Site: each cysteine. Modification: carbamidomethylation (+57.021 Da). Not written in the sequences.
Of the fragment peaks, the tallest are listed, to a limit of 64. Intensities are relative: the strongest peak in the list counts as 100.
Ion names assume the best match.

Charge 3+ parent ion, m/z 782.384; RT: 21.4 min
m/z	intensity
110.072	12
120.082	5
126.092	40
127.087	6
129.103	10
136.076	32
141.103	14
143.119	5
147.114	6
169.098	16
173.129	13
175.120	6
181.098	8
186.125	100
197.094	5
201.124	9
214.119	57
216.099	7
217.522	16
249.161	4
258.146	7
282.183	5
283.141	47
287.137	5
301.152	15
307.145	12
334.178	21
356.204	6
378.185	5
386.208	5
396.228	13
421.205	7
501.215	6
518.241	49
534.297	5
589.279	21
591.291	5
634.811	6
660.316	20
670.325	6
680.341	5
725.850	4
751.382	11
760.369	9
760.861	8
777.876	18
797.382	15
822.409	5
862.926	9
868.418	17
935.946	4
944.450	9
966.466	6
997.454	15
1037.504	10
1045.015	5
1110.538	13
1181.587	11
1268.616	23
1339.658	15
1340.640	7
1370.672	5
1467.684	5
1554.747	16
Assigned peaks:
147.11,y1 +K
307.15,y2 +C
518.24,y4 +PN
589.28,y5 +A
660.32,y6 +A
797.38,y7 +H
868.42,y8 +A
997.45,y9 +E
1110.54,y10 +L
1181.59,y11 +A
591.29,y11^2
1268.62,y12 +S
634.81,y12^2
1339.66,y13 +A
670.33,y13^2
1467.68,y14 +Q
1554.75,y15 +S
777.88,y15^2
966.47,y17^2 +YK[+86.0004]
214.12,b2 +NV
301.15,b3 +S
129.10,y1-H2O
501.22,y4-NH3
725.85,y14-NH3^2
197.09,b2-NH3
283.14,b3-H2O
396.23,b4-H2O
186.13,a2
141.10,internal-AP-CO
169.10,internal-AP
173.13,internal-SI-CO
201.12,internal-SI
216.10,internal-SQ
287.14,internal-SQA
110.07,immonium H
136.08,immonium Y
1340.64,y13+i
Interpretation: NVSIYK[+86.0004]SQASALEAHAAPNCK [secure, 99%]
Modifications: malonylation on K6
Calculated mass: 2344.1118 Da
Share of listed intensity explained: 74%
Measured neutral mass: 2344.130 Da
Order taken from the database: N1-V2, Y5-K6, P18-N19

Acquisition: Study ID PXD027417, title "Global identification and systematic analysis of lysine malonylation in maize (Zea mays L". Source species: Zea mays. Recorded for this sample: strain: Qingnong-11; material: young leaves; time: four-leaf stage; setting: greenhouse, 25 °C; extract: anti-malonyllysine antibody enrichment of tryptic peptides. Enzymatic digestion was performed using trypsin. The peptide ions were fragmented by HCD; the mass spectrometer was Q Exactive Plus.